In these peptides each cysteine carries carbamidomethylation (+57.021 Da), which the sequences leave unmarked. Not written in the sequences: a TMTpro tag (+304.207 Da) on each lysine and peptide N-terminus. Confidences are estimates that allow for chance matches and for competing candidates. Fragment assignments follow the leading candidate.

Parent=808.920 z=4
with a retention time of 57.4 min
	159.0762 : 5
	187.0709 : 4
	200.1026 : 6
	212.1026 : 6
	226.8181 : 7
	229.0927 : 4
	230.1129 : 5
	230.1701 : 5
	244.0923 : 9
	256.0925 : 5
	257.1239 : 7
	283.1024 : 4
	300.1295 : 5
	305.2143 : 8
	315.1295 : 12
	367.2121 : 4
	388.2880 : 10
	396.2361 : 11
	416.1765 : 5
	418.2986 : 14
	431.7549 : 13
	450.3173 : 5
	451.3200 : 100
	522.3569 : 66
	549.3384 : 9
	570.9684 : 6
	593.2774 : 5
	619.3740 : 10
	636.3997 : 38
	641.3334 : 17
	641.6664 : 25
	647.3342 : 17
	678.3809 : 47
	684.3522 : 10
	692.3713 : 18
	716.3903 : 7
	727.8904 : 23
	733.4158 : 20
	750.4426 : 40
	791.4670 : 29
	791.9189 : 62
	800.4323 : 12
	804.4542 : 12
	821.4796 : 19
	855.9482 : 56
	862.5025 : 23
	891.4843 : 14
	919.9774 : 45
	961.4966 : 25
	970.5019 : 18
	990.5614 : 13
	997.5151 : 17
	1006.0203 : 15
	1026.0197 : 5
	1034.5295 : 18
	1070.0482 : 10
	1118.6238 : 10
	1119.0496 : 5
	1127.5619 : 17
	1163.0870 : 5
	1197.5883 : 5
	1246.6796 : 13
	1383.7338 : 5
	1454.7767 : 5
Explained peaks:
- y1 +K, 451.3200
- y2 +A, 522.3569
- y3 +N, 636.3997
- y4 +N, 750.4426
- y5 +A, 821.4796
- y11(2+), 647.3342
- b1 +L, 418.2986
- b2 +M, 549.3384
- b3 +E, 678.3809
- b4 +I, 791.4670
- b5 +A, 862.5025
- b6 +Q, 990.5614
- b7 +Q, 1118.6238
- b8 +Q, 1246.6796
- b9 +H, 1383.7338
- b9(2+), 692.3713
- b10 +A, 1454.7767
- b10(2+), 727.8904
- b11(2+) +Q, 791.9189
- b12(2+) +Q, 855.9482
- b13(2+) +Q, 919.9774
- b14(2+) +T, 970.5019
- b15(2+) +A, 1006.0203
- b16(2+) +G, 1034.5295
- b17(2+) +A, 1070.0482
- b18(2+) +D, 1127.5619
- b19(2+) +A, 1163.0870
- y3-NH3, 619.3740
- y4-NH3, 733.4158
- y4-NH3(2+), 367.2121
- y5-NH3, 804.4542
- y6-NH3, 891.4843
- b14-H2O(2+), 961.4966
- b15-NH3(2+), 997.5151
- b16-NH3(2+), 1026.0197
- b18-NH3(2+), 1119.0496
- b20-H2O(2+), 1197.5883
- int AS, 159.0762
- int AD, 187.0709
- int AQ, 200.1026
- int QT-H2O, 212.1026
- int NN, 229.0927
- int QT, 230.1129
- int GAD, 244.0923
- int QQ, 257.1239
- int ANN, 300.1295
- int AGAD, 315.1295
- cleaved tag, 305.2143
Best hit: LMEIAQQQHAQQQTAGADASANNAK
How sure: 99%
Molecular formula: C122[13C]14H224N38[15N]4O46S
Theoretical neutral mass: 3231.6552 Da
Intensity explained: 86%
Backbone bonds with an ion: 24 of 24
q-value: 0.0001
Measured neutral mass: 3231.651 Da
Residues the ladder does not order: none

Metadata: Digestion enzyme: trypsin. Which instrument? Orbitrap Fusion Lumos.